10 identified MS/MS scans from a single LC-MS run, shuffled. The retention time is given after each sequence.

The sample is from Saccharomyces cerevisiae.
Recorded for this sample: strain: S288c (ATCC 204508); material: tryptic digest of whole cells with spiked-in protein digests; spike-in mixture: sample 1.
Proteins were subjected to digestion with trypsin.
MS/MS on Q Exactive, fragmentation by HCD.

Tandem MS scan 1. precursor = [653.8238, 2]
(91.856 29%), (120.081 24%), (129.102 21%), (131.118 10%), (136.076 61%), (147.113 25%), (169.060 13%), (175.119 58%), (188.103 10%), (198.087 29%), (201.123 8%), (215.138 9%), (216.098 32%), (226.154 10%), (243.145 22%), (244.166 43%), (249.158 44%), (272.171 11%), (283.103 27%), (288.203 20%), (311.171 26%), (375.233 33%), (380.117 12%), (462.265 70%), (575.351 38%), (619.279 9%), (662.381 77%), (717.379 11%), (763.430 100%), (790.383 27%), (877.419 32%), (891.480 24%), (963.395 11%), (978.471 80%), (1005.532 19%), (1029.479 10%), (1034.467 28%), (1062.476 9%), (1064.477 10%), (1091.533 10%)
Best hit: NTITSSTAMQPR (0.98)
Peak assignments:
- 175.119: y1
- 272.171: y2
- 790.383: y7
- 877.419: y8
- 978.471: y9
- 216.098: b2
- 198.087: b2-H2O
- 311.171: b3-H2O
- 188.103: a2
Looks chimeric with: EGNNQTSLSSIR [z=2] - y2 288.203, y3 375.233, y4 462.265, y5 575.351, y6 662.381, y7 763.430, y9 1005.532
Elution time: 39.1 minutes

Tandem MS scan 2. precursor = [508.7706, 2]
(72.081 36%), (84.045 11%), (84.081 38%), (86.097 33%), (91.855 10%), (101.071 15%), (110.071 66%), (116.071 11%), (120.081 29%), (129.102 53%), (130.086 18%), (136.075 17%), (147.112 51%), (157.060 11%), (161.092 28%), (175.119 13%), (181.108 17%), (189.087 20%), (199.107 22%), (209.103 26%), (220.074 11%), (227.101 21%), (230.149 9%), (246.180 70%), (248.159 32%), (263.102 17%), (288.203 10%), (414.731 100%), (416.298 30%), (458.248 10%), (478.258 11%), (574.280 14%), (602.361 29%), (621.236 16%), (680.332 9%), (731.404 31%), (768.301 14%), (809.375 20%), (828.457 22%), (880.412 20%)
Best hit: TSPEADLRK (0.99)
Peak assignments:
- 147.112: y1
- 416.298: y3
- 602.361: y5
- 731.404: y6
- 828.457: y7
- 414.731: y7^2
- 458.248: y8^2
- 189.087: b2
- 129.102: y1-H2O
- 130.086: y1-NH3
- 161.092: a2
- 84.045: imm(E-H2O)
- 84.081: imm(K-NH3)
- 86.097: imm(L/I)
Elution time: 22.9 minutes

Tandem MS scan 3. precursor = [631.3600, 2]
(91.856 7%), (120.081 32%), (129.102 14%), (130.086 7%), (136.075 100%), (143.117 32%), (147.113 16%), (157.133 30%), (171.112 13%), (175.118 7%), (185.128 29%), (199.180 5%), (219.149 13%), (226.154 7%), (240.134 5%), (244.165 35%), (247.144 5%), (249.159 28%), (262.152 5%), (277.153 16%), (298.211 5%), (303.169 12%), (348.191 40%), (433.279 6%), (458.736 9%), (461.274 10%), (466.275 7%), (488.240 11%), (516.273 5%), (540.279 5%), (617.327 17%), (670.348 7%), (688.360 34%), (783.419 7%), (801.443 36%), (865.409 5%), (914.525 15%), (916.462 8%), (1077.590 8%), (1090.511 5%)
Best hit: ALYLIATNGTPK (0.99)
Peak assignments:
- 147.113: y1
- 244.165: y2
- 516.273: y5
- 617.327: y6
- 688.360: y7
- 801.443: y8
- 914.525: y9
- 1077.590: y10
- 185.128: b2
- 348.191: b3
- 461.274: b4
- 129.102: y1-H2O
- 130.086: y1-NH3
- 226.154: y2-H2O
- 670.348: y7-H2O
- 157.133: a2
- 433.279: a4
- 249.159: LY-CO internal
- 277.153: LY internal
- 298.211: LIA internal
- 136.075: imm(Y)
Elution time: 67.3 minutes

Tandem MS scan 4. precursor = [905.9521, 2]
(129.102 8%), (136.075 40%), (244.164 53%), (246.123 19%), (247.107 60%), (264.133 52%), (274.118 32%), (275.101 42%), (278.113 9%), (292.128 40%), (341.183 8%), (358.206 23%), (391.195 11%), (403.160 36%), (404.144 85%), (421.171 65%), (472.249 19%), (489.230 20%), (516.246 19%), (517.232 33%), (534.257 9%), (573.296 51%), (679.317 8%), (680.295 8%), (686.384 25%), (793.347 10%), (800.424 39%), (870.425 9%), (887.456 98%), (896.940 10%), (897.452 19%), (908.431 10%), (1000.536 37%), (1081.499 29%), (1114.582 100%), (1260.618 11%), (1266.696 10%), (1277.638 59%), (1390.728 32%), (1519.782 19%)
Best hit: QYELYNLSNLTNNPK (0.99)
Peak assignments:
- 244.164: y2
- 358.206: y3
- 472.249: y4
- 573.296: y5
- 686.384: y6
- 800.424: y7
- 887.456: y8
- 1000.536: y9
- 1114.582: y10
- 1277.638: y11
- 1390.728: y12
- 1519.782: y13
- 292.128: b2
- 421.171: b3
- 534.257: b4
- 129.102: y1-H2O
- 341.183: y3-NH3
- 870.425: y8-NH3
- 1260.618: y11-NH3
- 274.118: b2-H2O
- 275.101: b2-NH3
- 403.160: b3-H2O
- 404.144: b3-NH3
- 516.246: b4-H2O
- 517.232: b4-NH3
- 680.295: b5-NH3
- 793.347: b6-H2O
- 264.133: a2
- 896.940: p-H2O^2
- 278.113: YN internal
- 391.195: LYN internal
- 136.075: imm(Y)
Elution time: 78.7 minutes

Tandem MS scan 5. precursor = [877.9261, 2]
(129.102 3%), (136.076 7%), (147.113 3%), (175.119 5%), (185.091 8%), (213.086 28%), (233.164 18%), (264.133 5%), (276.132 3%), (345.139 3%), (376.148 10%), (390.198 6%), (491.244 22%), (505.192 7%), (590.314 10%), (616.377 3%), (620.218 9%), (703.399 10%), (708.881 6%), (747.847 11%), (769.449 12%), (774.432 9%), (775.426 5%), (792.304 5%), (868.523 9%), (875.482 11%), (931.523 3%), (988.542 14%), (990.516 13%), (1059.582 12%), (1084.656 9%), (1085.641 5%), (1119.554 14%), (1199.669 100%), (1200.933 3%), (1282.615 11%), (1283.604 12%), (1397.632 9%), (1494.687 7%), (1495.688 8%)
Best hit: LFPDYEDTALVTNEK (0.99)
Peak assignments:
- 147.113: y1
- 390.198: y3
- 491.244: y4
- 590.314: y5
- 703.399: y6
- 774.432: y7
- 875.482: y8
- 990.516: y9
- 1119.554: y10
- 1282.615: y11
- 1397.632: y12
- 1494.687: y13
- 747.847: y13^2
- 129.102: y1-H2O
- 233.164: a2
- 345.139: TNE internal
- 376.148: PDY internal
- 505.192: PDYE internal
- 620.218: PDYED internal
- 136.076: imm(Y)
- 1495.688: y13 M+1
Elution time: 76.9 minutes

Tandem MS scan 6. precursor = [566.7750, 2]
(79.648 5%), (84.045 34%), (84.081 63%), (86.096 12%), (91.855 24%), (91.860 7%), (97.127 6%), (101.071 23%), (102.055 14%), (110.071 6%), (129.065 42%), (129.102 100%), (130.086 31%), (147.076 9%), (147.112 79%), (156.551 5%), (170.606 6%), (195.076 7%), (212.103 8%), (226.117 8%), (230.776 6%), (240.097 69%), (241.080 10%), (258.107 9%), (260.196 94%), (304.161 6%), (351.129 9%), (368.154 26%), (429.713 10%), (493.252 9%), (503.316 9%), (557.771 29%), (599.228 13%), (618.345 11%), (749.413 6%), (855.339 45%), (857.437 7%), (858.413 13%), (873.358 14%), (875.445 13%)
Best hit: EQQEDKDLK (0.99)
Peak assignments:
- 147.112: y1
- 260.196: y2
- 503.316: y4
- 618.345: y5
- 875.445: y7
- 258.107: b2
- 873.358: b7
- 129.102: y1-H2O
- 130.086: y1-NH3
- 857.437: y7-H2O
- 858.413: y7-NH3
- 429.713: y7-NH3^2
- 493.252: y8-H2O^2
- 240.097: b2-H2O
- 241.080: b2-NH3
- 368.154: b3-H2O
- 855.339: b7-H2O
- 102.055: a1
- 557.771: p-H2O^2
- 84.045: imm(E-H2O)
- 84.081: imm(K-NH3)
- 86.096: imm(L/I)
- 101.071: imm(Q)
Elution time: 11.8 minutes

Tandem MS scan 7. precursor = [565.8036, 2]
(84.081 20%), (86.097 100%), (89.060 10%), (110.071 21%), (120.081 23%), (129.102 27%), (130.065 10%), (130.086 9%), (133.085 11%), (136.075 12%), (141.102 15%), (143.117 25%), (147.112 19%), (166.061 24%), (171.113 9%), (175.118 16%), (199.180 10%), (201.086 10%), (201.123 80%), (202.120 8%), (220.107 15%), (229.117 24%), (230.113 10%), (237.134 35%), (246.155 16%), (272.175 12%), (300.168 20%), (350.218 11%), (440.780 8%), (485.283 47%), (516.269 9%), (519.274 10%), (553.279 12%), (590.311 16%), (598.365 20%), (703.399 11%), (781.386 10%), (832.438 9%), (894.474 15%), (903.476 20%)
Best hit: VHLIDFGMAK (0.99)
Peak assignments:
- 147.112: y1
- 553.279: y5
- 781.386: y7
- 894.474: y8
- 516.269: y9^2
- 237.134: b2
- 350.218: b3
- 129.102: y1-H2O
- 130.086: y1-NH3
- 201.123: y2-NH3
- 229.117: ID internal
- 84.081: imm(K-NH3)
- 86.097: imm(L/I)
- 110.071: imm(H)
- 120.081: imm(F)
Elution time: 68.6 minutes

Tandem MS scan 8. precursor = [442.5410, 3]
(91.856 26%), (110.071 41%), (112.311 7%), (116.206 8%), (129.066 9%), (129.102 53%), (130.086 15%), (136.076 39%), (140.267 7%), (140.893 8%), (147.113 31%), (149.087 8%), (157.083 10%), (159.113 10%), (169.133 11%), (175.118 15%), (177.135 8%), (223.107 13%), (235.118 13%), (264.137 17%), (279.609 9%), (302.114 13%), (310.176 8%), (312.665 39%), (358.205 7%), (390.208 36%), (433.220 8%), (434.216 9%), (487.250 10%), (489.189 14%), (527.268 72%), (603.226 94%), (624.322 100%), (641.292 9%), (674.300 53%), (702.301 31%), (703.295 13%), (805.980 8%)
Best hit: DRC[+57.0215]GNVPHQSR (0.99)
Peak assignments:
- 175.118: y1
- 390.208: y3
- 527.268: y4
- 264.137: y4^2
- 624.322: y5
- 312.665: y5^2
- 489.189: b4
- 603.226: b5
- 302.114: b5^2
- 702.301: b6
- 674.300: a6
- 235.118: PH internal
- 110.071: imm(H)
Elution time: 12.6 minutes

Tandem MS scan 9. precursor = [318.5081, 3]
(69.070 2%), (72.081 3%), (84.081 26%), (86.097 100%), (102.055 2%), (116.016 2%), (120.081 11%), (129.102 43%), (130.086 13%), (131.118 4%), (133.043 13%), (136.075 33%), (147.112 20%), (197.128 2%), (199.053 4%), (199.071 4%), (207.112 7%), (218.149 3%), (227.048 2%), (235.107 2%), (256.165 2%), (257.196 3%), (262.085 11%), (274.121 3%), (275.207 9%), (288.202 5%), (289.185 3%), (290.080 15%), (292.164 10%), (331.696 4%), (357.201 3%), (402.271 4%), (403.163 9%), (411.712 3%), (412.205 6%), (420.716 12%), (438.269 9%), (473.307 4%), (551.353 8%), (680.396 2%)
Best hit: LC[+57.0215]EIYKK (0.99)
Peak assignments:
- 147.112: y1
- 275.207: y2
- 438.269: y3
- 551.353: y4
- 680.396: y5
- 420.716: y6^2
- 274.121: b2
- 403.163: b3
- 129.102: y1-H2O
- 130.086: y1-NH3
- 257.196: y2-H2O
- 331.696: y5-H2O^2
- 411.712: y6-H2O^2
- 412.205: y6-NH3^2
- 262.085: C[+57.0215]E-CO internal
- 290.080: C[+57.0215]E internal
- 292.164: YK internal
- 84.081: imm(K-NH3)
- 86.097: imm(L/I)
- 102.055: imm(E)
- 133.043: imm(C(cam))
- 136.075: imm(Y)
Elution time: 27.7 minutes

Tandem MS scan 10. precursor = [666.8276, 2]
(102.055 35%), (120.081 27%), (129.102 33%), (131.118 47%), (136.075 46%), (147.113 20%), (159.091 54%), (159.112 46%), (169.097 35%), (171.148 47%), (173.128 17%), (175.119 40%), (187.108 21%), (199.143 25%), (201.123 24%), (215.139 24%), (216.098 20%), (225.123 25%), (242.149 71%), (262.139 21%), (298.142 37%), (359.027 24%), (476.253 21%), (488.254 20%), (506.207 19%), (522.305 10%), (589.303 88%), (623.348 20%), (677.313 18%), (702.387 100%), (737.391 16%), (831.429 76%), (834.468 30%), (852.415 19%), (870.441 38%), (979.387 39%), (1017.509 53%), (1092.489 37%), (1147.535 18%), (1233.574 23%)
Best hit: VSEWELTNQAR (0.99)
Peak assignments:
- 175.119: y1
- 488.254: y4
- 589.303: y5
- 702.387: y6
- 831.429: y7
- 1017.509: y8
- 1233.574: y10
- 187.108: b2
- 169.097: b2-H2O
- 298.142: b3-H2O
- 159.112: a2
- 215.139: LT internal
- 216.098: TN internal
- 102.055: imm(E)
- 159.091: imm(W)
Elution time: 54.8 minutes